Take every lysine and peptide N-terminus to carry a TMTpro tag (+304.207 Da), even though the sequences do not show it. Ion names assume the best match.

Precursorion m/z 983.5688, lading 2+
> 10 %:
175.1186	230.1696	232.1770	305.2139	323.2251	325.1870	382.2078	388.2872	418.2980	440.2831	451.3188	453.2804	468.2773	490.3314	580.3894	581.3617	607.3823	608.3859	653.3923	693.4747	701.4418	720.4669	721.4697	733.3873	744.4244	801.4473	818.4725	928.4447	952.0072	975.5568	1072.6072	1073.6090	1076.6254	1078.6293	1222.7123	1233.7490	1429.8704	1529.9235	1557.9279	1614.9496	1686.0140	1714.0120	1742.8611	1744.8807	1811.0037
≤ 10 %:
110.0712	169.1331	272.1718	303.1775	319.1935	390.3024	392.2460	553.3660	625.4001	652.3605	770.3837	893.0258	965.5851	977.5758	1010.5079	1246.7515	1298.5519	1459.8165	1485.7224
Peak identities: 733.39 [y7]; 1222.71 [y9]; 468.28 [b1]; 581.36 [b2]; 744.42 [b3]; 801.45 [b4]; 1233.75 [b5]; 1429.87 [b7]; 1557.93 [b8]; 1614.95 [b9]; 1714.01 [b10]; 893.03 [b11++]; 440.28 [a1]; 553.37 [a2]; 1529.92 [a8]; 1686.01 [a10]; 325.19 [int(PVQ)]; 382.21 [int(PVQG)]; 653.39 [int(YGK)]; 305.21 [tag ion]
Proposed peptide: YIYGKPVQGVAY (0.99)
Precursor mass error: +0.5 ppm
Bonds covered: 10 of 11
Specificity: one end was not made by the enzyme
Stretches of unproven order: P6-V7

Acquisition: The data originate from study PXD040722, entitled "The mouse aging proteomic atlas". organism=Mus musculus. Recorded for this sample: strain: C57BL/6J; genotype: wild type; mixed in run: ages 6, 15, 24 and 30 months. Protease used: trypsin. The instrument used was Orbitrap Fusion Lumos.